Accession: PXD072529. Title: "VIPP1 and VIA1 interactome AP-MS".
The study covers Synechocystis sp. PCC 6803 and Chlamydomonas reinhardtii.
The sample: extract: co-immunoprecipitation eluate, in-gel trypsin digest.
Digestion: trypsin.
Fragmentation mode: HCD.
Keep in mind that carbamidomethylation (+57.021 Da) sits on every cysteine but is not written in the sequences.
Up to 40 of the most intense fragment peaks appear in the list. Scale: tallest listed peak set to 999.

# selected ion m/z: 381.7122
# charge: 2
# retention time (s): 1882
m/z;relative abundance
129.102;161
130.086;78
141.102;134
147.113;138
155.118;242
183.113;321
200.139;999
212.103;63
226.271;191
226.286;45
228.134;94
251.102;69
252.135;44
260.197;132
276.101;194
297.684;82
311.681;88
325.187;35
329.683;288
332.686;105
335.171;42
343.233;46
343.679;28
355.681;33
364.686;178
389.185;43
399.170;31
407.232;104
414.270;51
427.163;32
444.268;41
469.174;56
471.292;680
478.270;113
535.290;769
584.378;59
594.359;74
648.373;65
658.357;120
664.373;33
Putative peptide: NLGAM[+15.9949]LK, 0.99
Mods: oxidation on M5
Calculated monoisotopic mass: 761.4106 Da
Precursor error: -0.9 ppm
Matched intensity: 61%
Bonds covered: 6 of 6
Species: Chlamydomonas reinhardtii
Labelled peaks:
147.113	y1
260.197	y2
407.232	y3
478.270	y4
535.290	y5
648.373	y6
228.134	b2
129.102	y1-H2O
130.086	y1-NH3
343.233	y3-CH4SO
414.270	y4-CH4SO
471.292	y5-CH4SO
584.378	y6-CH4SO
200.139	a2
276.101	internal GAM[+15.9949]
389.185	internal LGAM[+15.9949]